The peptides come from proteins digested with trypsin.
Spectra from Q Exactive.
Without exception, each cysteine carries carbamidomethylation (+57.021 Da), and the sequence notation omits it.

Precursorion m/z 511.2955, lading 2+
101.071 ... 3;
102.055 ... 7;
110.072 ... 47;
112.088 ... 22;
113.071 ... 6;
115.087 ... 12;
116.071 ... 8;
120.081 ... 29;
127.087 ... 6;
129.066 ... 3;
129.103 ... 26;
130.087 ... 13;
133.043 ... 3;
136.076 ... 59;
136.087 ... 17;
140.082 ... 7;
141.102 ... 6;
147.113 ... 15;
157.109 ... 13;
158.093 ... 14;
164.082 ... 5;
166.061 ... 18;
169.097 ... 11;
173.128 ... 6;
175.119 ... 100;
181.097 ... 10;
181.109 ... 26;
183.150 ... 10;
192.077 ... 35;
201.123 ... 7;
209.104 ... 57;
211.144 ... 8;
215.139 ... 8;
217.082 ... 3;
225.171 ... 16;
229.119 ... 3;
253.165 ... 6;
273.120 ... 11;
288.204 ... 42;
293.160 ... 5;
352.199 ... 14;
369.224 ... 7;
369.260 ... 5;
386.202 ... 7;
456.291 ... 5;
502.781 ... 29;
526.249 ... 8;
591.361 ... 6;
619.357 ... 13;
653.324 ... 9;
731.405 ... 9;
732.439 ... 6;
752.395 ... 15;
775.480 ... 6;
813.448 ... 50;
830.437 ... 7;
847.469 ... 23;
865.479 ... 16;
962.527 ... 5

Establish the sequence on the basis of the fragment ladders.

The precursor's neutral mass is 1020.576 Da, given m/z 511.2955 and charge 2+.

The y series goes from the C-terminus, and its starting value is water plus a proton (19.018):
y1 175.119: +156.101 = R
y? 653.324: +478.205 = a gap of unknown composition
y? 752.395: +99.071 = V
y? 865.479: +113.084 = L/I
Final y -> MH+: 156.10 = R

Reading the b ions from the N-terminus, with a proton (1.007) as the start:
b? 369.260: +368.253 = a gap of unknown composition
b? 456.291: +87.031 = S
b? 619.357: +163.066 = Y
b? 732.439: +113.082 = L/I
b? 847.469: +115.030 = D
From the final b ion to the full peptide (MH+, water subtracted): 156.10 = R

The spectrum matches RLVSYLDR, whose calculated mass is 1020.572 Da. These steps cannot tell L from I.

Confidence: 99%
Fragment matches: 175.119 (y1), 136.076 (imm(Y)), 502.781 (parent-NH3²⁺), 847.469 (b7), 112.088 (imm(R-NH3)), 865.479 (y7), 752.395 (y6), 158.093 (y1-NH3), 157.109 (y1-H2O), 619.357 (b5), 273.120 (y2-NH3), 653.324 (y5), 386.202 (y3-NH3), 830.437 (b7-NH3), 253.165 (b2-NH3), 732.439 (b6), 591.361 (a5), 456.291 (b4), 369.260 (b3)